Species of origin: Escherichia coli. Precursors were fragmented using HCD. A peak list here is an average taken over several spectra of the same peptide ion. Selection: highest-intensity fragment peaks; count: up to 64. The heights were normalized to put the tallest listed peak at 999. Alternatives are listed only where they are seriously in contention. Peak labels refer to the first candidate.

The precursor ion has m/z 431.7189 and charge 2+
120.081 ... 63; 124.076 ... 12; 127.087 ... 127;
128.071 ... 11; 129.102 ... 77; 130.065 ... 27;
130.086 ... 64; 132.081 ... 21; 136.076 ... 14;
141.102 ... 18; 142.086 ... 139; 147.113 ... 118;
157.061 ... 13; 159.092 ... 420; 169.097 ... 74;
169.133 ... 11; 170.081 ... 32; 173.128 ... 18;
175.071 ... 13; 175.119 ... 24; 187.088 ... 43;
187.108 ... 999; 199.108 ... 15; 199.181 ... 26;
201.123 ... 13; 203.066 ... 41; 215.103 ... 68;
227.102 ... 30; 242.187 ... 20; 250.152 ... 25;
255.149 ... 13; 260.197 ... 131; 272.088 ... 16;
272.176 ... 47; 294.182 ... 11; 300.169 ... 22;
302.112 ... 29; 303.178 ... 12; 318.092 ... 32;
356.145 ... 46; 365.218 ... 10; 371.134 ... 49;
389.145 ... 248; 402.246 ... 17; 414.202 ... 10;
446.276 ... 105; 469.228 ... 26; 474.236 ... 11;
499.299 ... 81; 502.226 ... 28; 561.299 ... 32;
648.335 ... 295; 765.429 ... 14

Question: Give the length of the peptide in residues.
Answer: 7 amino acid residues.

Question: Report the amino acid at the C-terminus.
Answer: Lysine (K).

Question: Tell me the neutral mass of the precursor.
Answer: 861.423 Da; that is (m/z − 1.00728) times 2.

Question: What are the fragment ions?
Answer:
y1-18	129.102
y1-17	130.086
y1	147.113
imm W	159.092
internal-SD-28	175.071
a2	187.108
internal-SD	203.066
b2	215.103
y2-18	242.187
y2	260.197
internal-WL-28	272.176
internal-WL	300.169
internal-DW	302.112
internal-SDW-18	371.134
internal-SDW	389.145
y3	446.276
internal-SDWL	502.226
y4	561.299
y5	648.335

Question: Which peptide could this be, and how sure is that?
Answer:
1) DVSDWLK, probability 0.99